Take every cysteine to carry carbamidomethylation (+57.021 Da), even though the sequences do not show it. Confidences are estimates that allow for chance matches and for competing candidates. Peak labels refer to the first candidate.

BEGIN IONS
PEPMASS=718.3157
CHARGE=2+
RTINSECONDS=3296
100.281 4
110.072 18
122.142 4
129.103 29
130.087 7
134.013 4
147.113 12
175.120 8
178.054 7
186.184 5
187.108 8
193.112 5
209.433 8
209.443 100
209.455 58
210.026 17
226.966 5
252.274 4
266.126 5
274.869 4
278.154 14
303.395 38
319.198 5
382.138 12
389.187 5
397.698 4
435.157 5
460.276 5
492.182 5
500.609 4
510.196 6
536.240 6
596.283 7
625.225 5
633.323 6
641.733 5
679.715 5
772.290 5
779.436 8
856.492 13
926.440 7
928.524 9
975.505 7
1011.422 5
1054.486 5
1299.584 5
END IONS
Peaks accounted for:
  147.11 y1
  278.15 y2
  536.24 y4
  926.44 y7
  1054.49 y8
  596.28 y9^2+
  382.14 b3
  510.20 b4
  625.23 b5
  772.29 b6
  129.10 y1-H2O
  130.09 y1-NH3
  389.19 y3-H2O
  397.70 y6-NH3^2+
  492.18 b4-H2O
  1011.42 b8-H2O
  110.07 imm. H
Likeliest peptide: DEHQDFKEEMK [99%]
Modified residues: none | Calculated mass: 1434.6085 Da | Mass error: +5.8 ppm | Bonds covered: 8 of 10 | Source protein: Small ribosomal subunit protein mS33 (mRpS33, Q9VEV5) | Location: 81-91 | Taxon: Drosophila melanogaster

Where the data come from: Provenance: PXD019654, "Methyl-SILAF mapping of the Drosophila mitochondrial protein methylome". The sample analysed here came from Drosophila melanogaster. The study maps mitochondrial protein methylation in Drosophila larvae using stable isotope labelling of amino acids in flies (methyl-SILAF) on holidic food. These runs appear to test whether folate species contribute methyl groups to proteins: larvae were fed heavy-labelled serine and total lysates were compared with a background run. Protease: trypsin. Precursor fragmentation: HCD.